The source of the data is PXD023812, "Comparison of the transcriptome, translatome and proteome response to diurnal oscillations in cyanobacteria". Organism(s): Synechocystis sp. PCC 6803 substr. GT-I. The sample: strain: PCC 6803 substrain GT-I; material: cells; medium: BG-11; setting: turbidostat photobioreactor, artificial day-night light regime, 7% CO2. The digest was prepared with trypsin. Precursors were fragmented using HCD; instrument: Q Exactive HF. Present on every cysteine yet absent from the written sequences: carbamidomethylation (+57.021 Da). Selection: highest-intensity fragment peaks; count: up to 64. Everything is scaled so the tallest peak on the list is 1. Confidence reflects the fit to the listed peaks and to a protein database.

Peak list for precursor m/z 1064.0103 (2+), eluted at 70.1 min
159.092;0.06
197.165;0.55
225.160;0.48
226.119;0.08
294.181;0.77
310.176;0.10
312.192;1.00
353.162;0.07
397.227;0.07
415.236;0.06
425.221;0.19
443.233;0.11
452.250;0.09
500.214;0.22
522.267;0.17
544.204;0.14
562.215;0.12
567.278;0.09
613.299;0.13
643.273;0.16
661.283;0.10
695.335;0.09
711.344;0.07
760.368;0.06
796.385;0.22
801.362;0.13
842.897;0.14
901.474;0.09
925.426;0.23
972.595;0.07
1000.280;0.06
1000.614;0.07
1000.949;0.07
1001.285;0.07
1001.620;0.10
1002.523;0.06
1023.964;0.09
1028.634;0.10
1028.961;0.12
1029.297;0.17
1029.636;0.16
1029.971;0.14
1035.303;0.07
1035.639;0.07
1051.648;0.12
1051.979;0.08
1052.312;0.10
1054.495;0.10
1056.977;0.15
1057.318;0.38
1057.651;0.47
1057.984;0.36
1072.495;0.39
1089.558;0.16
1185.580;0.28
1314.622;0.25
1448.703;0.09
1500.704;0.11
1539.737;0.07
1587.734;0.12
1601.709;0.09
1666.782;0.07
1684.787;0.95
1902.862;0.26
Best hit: (+26.02)-VVSMPSWELFETQDAAYK, probability 0.85; another sequence or form, probability 0.15
Calculated mass: 2126.0030 Da; Mass error: +1.4 ppm; Share of listed intensity explained: 59%; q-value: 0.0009; Organism: Synechocystis sp.; Residues the ladder does not order: V1-V2, Y17-K18
Assigned peaks:
mz,ion
159.092,Imm-W
197.165,a2
225.160,b2
294.181,b3-H2O
310.176,y2
312.192,b3
415.236,a4
425.221,b4-H2O
443.233,b4
452.250,y4
500.214,PSWE internal
567.278,y5
613.299,PSWEL internal
695.335,y6
760.368,PSWELF internal
796.385,y7
842.897,y14(2+)
925.426,y8
1072.495,y9
1185.580,y10
1314.622,y11
1500.704,y12
1587.734,y13
1666.782,y14-H2O
1684.787,y14
1902.862,y16